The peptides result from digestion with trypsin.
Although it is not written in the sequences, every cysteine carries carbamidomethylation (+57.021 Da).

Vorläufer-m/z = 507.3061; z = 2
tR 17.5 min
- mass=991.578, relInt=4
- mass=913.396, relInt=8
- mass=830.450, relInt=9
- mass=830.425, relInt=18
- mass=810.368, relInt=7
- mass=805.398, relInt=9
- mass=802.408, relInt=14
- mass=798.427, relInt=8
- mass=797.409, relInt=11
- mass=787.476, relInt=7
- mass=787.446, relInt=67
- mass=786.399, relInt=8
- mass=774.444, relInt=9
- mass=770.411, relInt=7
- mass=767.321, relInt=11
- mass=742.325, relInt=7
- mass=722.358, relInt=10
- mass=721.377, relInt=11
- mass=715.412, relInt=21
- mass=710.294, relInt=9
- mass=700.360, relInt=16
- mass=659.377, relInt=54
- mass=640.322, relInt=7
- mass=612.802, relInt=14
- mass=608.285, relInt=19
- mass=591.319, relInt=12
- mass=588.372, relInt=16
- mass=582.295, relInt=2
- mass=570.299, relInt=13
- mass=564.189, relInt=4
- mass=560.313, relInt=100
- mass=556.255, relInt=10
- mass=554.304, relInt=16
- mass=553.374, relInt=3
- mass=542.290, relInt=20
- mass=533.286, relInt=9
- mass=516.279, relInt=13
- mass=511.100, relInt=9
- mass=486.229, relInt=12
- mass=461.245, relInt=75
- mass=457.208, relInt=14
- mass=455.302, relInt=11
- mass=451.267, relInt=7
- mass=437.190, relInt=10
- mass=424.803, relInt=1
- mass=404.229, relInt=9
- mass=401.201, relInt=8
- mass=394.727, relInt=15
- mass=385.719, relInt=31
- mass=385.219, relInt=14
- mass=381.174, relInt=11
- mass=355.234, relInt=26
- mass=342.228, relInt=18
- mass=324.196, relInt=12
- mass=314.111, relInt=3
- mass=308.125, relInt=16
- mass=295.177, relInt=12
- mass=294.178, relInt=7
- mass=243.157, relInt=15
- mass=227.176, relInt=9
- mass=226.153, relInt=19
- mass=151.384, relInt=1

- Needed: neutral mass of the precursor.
  Computed: 1012.598 Da. Method: (m/z − 1.00728) × 2.

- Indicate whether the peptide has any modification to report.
  No modification to report.

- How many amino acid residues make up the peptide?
  Peptide length = 10 residues.

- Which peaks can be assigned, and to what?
  y4 at 404.229, y5 at 461.245, y6 at 560.313, y7 at 659.377, y8 at 787.446, b2 at 227.176, b3 at 355.234, b5 at 553.374, y8-NH3 at 770.411, y8-H2O²⁺ at 385.219, y8-NH3²⁺ at 385.719

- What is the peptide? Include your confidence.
  LLQVVGGTAR
Match probability: 99%

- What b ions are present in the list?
  b2, b3 and b5.